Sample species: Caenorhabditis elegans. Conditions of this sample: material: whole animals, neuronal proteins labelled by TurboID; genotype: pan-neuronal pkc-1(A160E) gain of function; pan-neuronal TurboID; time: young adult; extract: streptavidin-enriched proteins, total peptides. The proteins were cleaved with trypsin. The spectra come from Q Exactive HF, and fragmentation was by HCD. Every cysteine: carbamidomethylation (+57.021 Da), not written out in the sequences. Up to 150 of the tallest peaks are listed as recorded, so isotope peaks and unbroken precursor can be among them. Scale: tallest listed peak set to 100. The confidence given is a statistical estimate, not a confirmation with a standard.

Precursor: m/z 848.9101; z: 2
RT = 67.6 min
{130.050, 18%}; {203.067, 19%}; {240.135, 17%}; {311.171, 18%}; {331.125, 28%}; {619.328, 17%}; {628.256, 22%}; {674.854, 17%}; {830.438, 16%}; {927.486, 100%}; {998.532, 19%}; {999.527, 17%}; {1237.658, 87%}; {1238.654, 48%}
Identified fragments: b1 (130.050), internal SD (203.067), internal PAA (240.135), internal PAAA (311.171), internal SDQ (331.125), y13++ (619.328), b6 (628.256), y8 (830.438), y9 (927.486), y10 (998.532), y10 iso1 (999.527), y13 (1237.658), y13 iso1 (1238.654)
Best hit: [Acetyl]-SSDQPAAAPHLTGTSSK [0.90]
Modified residues: acetylation on the N-terminus | Calculated mass: 1695.8064 Da | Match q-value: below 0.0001 | Taxon: Caenorhabditis elegans | Precursor neutral mass: 1695.806 Da